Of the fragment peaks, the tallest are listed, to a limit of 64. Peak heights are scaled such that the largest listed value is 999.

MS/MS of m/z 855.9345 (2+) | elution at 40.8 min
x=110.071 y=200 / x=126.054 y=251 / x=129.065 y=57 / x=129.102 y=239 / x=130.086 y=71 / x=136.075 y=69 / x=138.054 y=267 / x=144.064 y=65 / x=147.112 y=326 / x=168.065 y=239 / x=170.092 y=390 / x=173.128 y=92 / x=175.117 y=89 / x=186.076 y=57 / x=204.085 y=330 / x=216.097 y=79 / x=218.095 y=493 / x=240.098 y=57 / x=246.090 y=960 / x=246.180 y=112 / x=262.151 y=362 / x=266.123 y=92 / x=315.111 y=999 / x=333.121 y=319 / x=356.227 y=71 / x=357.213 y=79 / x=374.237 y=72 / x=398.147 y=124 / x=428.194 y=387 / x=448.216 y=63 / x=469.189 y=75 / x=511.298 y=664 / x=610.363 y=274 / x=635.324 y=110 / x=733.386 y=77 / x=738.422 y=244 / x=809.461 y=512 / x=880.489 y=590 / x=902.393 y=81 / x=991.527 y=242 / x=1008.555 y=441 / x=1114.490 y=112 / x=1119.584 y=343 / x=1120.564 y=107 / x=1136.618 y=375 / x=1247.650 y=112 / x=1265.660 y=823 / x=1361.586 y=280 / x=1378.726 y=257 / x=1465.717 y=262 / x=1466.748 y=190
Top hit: NMSIEQQAAQVHQVK
Estimated confidence: 0.99
Other possibilities: none
Calculated monoisotopic mass: 1709.8519 Da | Explained intensity: 72% | Bonds covered: 13 of 14 | Protein match: Inosine-5'-monophosphate dehydrogenase (guaB, Q9KTW3) | Taxon: Vibrio cholerae
Ion assignments: [(315.111, "b3-H2O"), (246.090, "b2"), (1265.660, "y11"), (511.298, "y4"), (880.489, "y8"), (809.461, "y7"), (218.095, "a2"), (1008.555, "y9"), (428.194, "b4-H2O"), (1136.618, "y10"), (1119.584, "y10-NH3"), (147.112, "y1"), (333.121, "b3"), (610.363, "y5"), (1378.726, "y12"), (738.422, "y6"), (991.527, "y9-NH3"), (129.102, "y1-H2O"), (110.071, "immonium H"), (1247.650, "y11-H2O"), (246.180, "y2"), (266.123, "int(HQ)"), (902.393, "b8"), (357.213, "y3-NH3"), (733.386, "y13^2"), (374.237, "y3"), (356.227, "y3-H2O"), (130.086, "y1-NH3")]

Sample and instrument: The sample analysed here came from Vibrio cholerae O1 biovar El Tor str. N16961. Conditions of this sample: material: cell lysate immunoprecipitate; genotype: wild type with SPA-tagged vcdP over-expression plasmid; treatment: anti-FLAG pull-down; medium: LB; time: mid-log phase. The proteins had been digested by trypsin. Fragmentation by HCD; spectra measured on Q Exactive Plus.